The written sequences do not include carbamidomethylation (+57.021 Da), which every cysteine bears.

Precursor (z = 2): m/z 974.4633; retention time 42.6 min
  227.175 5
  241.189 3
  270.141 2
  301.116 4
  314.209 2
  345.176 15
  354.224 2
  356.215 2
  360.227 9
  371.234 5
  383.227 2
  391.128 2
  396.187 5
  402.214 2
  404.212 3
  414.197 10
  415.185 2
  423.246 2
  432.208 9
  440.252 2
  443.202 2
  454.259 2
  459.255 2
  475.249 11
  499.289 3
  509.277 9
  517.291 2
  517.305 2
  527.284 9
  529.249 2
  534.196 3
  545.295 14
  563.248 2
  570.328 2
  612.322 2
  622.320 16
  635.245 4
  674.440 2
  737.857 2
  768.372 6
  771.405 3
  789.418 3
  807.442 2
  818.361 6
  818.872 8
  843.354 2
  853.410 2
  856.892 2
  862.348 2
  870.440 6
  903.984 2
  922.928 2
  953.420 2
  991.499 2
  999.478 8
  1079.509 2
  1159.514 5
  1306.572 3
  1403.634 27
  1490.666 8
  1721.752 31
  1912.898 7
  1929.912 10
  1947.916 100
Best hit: LISGSSPFCETFFDNVK (very strong)
Mods: only the fixed ones | Calculated mass: 1946.9084 Da | Bond coverage: 12 of 16 | Taxon: Caulobacter vibrioides
Fragment matches:
y3	360.23
y4	475.25
y5	622.32
y7	870.44
y8	999.48
y9	1159.51
y10	1306.57
y11	1403.63
y12	1490.67
y15	1721.75
b2	227.18
b3	314.21
b4	371.23
b6	545.30
b8	789.42
y7-NH3	853.41
b5-H2O	440.25
b6-H2O	527.28
b8-H2O	771.41
parent	1947.92
internal ISGS	345.18
internal CET	391.13

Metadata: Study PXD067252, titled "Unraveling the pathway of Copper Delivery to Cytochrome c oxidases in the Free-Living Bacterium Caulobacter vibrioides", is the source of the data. The sample was obtained from Caulobacter vibrioides NA1000. Washed cell pellets lysed by pressure disruption with 0.01% SDS; FASP with DTT/iodoacetamide and overnight trypsin digestion; nanoElute C18 25 cm nano-LC coupled to timsTOF Pro, DDA-PASEF, Mascot search. The proteins had been digested by trypsin. The mass spectrometer was timsTOF Pro.